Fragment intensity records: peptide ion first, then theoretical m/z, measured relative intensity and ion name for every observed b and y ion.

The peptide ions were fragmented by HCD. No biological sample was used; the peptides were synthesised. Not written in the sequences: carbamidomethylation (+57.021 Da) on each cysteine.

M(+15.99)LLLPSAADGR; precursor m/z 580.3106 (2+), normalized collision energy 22
232.140 4 y2
261.127 29 b2
337.167 2 y7^2
374.211 64 b3
418.204 2 y4
487.295 37 b4
576.274 2 y6
673.326 100 y7
786.410 29 y8
899.495 16 y9

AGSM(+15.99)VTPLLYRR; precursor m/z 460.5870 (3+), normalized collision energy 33
129.066 10 b2
175.119 12 y1
216.098 6 b3
304.187 2 y4^2
360.729 2 y5^2
363.133 2 b4
409.256 54 y6^2
459.780 62 y7^2
494.283 3 y3
509.314 100 y8^2
582.832 23 y9^2
607.367 3 y4
626.348 10 y10^2
654.858 13 y11^2
720.452 2 y5
817.504 9 y6
918.552 1 y7

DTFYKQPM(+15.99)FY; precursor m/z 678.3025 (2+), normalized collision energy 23
182.081 21 y1
217.082 31 b2
329.150 90 y2
364.150 29 b3
440.714 7 b7^2
476.185 6 y3
496.731 2 y7^2
514.231 34 b8^2
527.214 20 b4
570.265 65 y8^2
573.238 80 y4
587.766 25 b9^2
620.789 4 y9^2
655.309 13 b5
701.296 18 y5
783.367 58 b6
829.391 73 y6
880.420 3 b7
992.455 84 y7
1027.455 100 b8
1139.523 38 y8
1174.524 15 b9

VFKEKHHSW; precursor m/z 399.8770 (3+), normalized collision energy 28
205.097 8 y1
247.144 4 b2
283.627 2 y4^2
292.129 15 y2
429.188 9 y3
453.751 6 b7^2
476.243 33 y7^2
497.267 7 b8^2
549.778 100 y8^2
566.247 9 y4
632.377 2 b5
694.342 6 y5
823.385 20 y6

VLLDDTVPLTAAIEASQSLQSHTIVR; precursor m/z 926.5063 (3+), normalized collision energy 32
175.119 13 y1
213.160 64 b2
274.187 8 y2
313.193 3 y5^2
326.244 6 b3
387.271 7 y3
441.271 6 b4
488.319 12 y4
556.298 4 b5
625.378 8 y5
628.341 2 y11^2
657.345 9 b6
663.860 1 y12^2
712.410 21 y6
728.381 4 y13^2
756.414 4 b7
784.923 4 y14^2
820.442 6 y15^2
840.469 16 y7
855.960 7 y16^2
906.484 13 y17^2
953.553 9 y8
963.026 3 y18^2
1011.553 100 y19^2
1040.585 24 y9
1061.087 8 y20^2
1111.611 3 y21^2
1168.643 12 y10
1169.124 4 y22^2
1226.638 4 y23^2
1255.675 29 y11
1283.180 5 y24^2
1326.712 29 y12
1455.755 38 y13
1568.839 19 y14
1639.876 15 y15
1710.913 8 y16
1811.961 5 y17

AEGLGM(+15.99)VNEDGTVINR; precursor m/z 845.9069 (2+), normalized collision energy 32
175.119 31 y1
201.087 38 b2
258.108 100 b3
289.162 49 y2
371.193 5 b4
402.246 49 y3
428.214 4 b5
501.314 21 y4
575.249 9 b6
602.362 10 y5
659.383 83 y6
674.318 6 b7
774.410 44 y7
903.453 32 y8
1017.496 94 y9
1116.564 46 y10
1263.600 5 y11
1320.621 15 y12

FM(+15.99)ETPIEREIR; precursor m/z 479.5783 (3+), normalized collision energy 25
175.119 1 y1
287.177 1 y4^2
288.203 6 y2
295.111 10 b2
424.154 2 b3
456.767 12 y7^2
507.291 19 y8^2
571.812 100 y9^2
575.266 2 b9^2
645.330 36 y10^2

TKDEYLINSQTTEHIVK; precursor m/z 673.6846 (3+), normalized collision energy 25
147.113 25 y1
230.150 46 b2
246.181 18 y2
248.666 1 y4^2
345.177 11 b3
359.265 8 y3
363.711 4 y6^2
375.687 4 b6^2
414.235 8 y7^2
432.229 6 b7^2
474.219 10 b4
478.264 7 y8^2
489.251 7 b8^2
496.324 15 y4
521.780 26 y9^2
532.767 15 b9^2
578.801 40 y10^2
596.796 4 b10^2
625.367 14 y5
635.344 22 y11^2
637.283 21 b5
647.320 7 b11^2
691.886 17 y12^2
726.414 34 y6
750.367 60 b6
773.417 17 y13^2
827.462 65 y7
830.894 8 b14^2
837.938 14 y14^2
863.451 45 b7
887.436 26 b15^2
895.452 100 y15^2
936.971 15 b16^2
955.521 16 y8
959.499 2 y16^2
977.494 11 b8
1042.553 22 y9
1064.526 6 b9
1156.596 25 y10
1192.584 3 b10
1269.680 5 y11
1382.764 1 y12

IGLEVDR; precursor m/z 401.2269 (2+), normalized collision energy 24
171.113 16 b2
175.119 4 y1
284.197 5 b3
290.146 3 y2
316.174 13 y5^2
389.214 19 y3
413.239 3 b4
518.257 35 y4
631.341 30 y5
688.362 100 y6

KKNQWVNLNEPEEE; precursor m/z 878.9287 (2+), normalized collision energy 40
148.060 60 y1
257.197 25 b2
277.103 28 y2
371.240 9 b3
406.146 9 y3
499.299 18 b4
503.198 100 y4
685.378 22 b5
784.446 22 b6
898.489 20 b7
1011.573 11 b8
1125.616 9 b9
1254.659 11 b10

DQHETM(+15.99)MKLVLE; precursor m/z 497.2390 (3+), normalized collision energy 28
148.060 100 y1
244.093 4 b2
261.145 21 y2
306.125 1 b5^2
381.152 4 b3
509.210 8 b8^2
510.194 7 b4
565.752 49 b9^2
601.392 2 y5
611.242 5 b5
615.286 53 b10^2
623.812 1 y10^2
671.828 9 b11^2
732.432 2 y6
758.277 7 b6
889.318 11 b7
1017.413 4 b8
1130.497 3 b9

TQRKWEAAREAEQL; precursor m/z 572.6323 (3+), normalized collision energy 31
230.114 15 b2
257.658 1 b4^2
350.698 28 b5^2
373.196 1 y6^2
386.215 18 b3
408.714 3 y7^2
415.219 55 b6^2
444.233 2 y8^2
450.738 68 b7^2
486.257 54 b8^2
514.310 22 b4
601.794 1 y10^2
628.828 1 b10^2
665.841 3 y11^2
700.389 11 b5
743.892 13 y12^2
745.384 100 y6
807.921 6 y13^2
816.421 78 y7
829.432 18 b6
887.458 53 y8
900.469 11 b7
971.506 7 b8
1016.501 12 y9